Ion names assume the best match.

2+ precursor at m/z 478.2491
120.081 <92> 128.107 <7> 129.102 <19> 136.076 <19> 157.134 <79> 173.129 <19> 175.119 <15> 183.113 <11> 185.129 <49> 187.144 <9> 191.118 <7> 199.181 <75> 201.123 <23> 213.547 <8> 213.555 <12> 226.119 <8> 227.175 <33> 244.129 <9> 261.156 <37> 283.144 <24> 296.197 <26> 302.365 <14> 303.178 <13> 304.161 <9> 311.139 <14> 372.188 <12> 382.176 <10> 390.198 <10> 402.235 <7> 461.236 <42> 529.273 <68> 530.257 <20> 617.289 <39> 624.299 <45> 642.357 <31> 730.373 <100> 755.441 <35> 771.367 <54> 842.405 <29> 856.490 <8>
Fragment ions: 261.156 is y_2 +NK; 390.198 is y_3 +E; 461.236 is y_4 +A; 624.299 is y_5 +Y; 771.367 is y_6 +F; 842.405 is y_7 +A; 185.129 is b_2 +LA; 129.102 is y_1-H2O; 244.129 is y_2-NH3; 372.188 is y_3-H2O; 157.134 is a_2; 283.144 is FY-CO internal; 311.139 is FY internal; 382.176 is AFY internal; 120.081 is Imm-F; 136.076 is Imm-Y
Best candidate: LAFYAENK, confident, 99%
Modified residues: none
Error: +2.7 ppm
Share of listed intensity explained: 48%
Cleavages seen: 6 of 7
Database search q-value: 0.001
Measured neutral mass: 954.484 Da
Residues the ladder does not order: N7-K8

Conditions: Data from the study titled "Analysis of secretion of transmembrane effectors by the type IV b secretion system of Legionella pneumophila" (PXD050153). organism=Legionella pneumophila. Proteins were digested with trypsin. How were the spectra acquired? On Q Exactive, using HCD.